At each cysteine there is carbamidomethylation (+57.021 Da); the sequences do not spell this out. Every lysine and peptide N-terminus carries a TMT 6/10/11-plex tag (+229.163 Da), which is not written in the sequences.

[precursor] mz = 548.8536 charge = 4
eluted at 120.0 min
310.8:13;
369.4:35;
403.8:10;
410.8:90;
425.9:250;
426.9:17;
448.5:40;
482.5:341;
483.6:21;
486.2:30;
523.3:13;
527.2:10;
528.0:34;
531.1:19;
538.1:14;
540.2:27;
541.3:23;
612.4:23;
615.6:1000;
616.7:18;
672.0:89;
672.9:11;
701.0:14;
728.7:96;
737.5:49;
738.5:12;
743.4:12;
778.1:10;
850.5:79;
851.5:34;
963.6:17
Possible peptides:
* LPTPVLLPYKPQVIR (confidence 0.90)
PTMs: only the fixed ones; Elemental formula: C100[13C]8H180N22[15N]2O23; Calculated monoisotopic mass: 2191.3862 Da; Precursor mass error: -0.4 ppm; Share of listed intensity explained: 88%; Protein's organism: Homo sapiens; Neutral mass: 2191.385 Da; Order not fixed by the main ion series: L1-V5, P8-K10, P11-R15
Labelled peaks:
310.8:13 ?;
369.4:35 ?;
403.8:10 ?;
410.8:90 y8 3+;
425.9:250 b6 2+;
426.9:17 ?;
448.5:40 y9 3+;
482.5:341 b7 2+;
483.6:21 ?;
486.2:30 y10 3+;
523.3:13 ?;
527.2:10 ?;
528.0:34 ?;
531.1:19 ?;
538.1:14 ?;
540.2:27 ?;
541.3:23 ?;
612.4:23 y5;
615.6:1000 y8 2+;
616.7:18 ?;
672.0:89 y9 2+;
672.9:11 ?;
701.0:14 ?;
728.7:96 y10 2+;
737.5:49 b5;
738.5:12 b5 iso1;
743.4:12 ?;
778.1:10 ?;
850.5:79 b6;
851.5:34 b6 iso1;
963.6:17 b7

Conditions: Origin (species): Homo sapiens. Sample conditions: fraction: 17. Proteolysis was carried out with trypsin. The measurements used Orbitrap Fusion Lumos as the mass spectrometer and CID for fragmentation. MS2 resolution: low (0.5 m/z tolerance).